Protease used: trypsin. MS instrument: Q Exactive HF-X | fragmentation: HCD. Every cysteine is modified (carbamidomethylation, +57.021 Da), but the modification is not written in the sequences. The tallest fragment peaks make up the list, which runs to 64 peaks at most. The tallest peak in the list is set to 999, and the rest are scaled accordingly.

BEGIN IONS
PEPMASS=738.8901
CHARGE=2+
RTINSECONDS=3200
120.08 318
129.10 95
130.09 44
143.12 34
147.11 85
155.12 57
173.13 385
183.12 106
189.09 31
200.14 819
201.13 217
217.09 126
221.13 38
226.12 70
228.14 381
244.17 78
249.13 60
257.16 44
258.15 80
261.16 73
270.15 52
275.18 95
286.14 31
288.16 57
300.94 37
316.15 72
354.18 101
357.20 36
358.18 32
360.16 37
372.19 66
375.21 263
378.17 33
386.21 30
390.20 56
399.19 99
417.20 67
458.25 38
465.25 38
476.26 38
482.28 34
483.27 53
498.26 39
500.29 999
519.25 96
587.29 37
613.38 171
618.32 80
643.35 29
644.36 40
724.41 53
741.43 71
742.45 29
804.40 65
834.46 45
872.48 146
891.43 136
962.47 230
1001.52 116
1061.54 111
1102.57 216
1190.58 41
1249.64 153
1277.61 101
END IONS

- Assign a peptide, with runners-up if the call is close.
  {"NLFTEMQLPQQK": "99%"}

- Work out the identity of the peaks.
  120.08 (immonium F), 129.10 (y1-H2O+), 130.09 (y1-NH3+), 147.11 (y1+), 200.14 (a2+), 221.13 (int(FT-CO)), 226.12 (int(PQ)), 228.14 (b2+), 249.13 (int(FT)), 257.16 (y2-H2O+), 258.15 (y2-NH3+), 275.18 (y2+), 354.18 (int(PQQ)), 357.20 (b3-H2O+), 358.18 (b3-NH3+), 360.16 (int(FTE-H2O)), 375.21 (b3+), 378.17 (int(FTE)), 386.21 (y3-NH3+), 458.25 (b4-H2O+), 476.26 (b4+), 482.28 (y4-H2O+), 483.27 (y4-NH3+), 500.29 (y4+), 587.29 (b5-H2O+), 613.38 (y5+), 724.41 (y6-NH3+), 741.43 (y6+), 872.48 (y7+), 1001.52 (y8+), 1102.57 (y9+), 1249.64 (y10+)
Likely interfering peptide: SLSEVASWVEENK (2+, m/z 739.37): 201.13 (b2+), 261.16 (y2+), 288.16 (b3+), 390.20 (y3+), 417.20 (b4+), 519.25 (y4+), 618.32 (y5+), 804.40 (y6+), 891.43 (y7+), 962.47 (y8+), 1061.54 (y9+), 1190.58 (y10+), 1277.61 (y11+)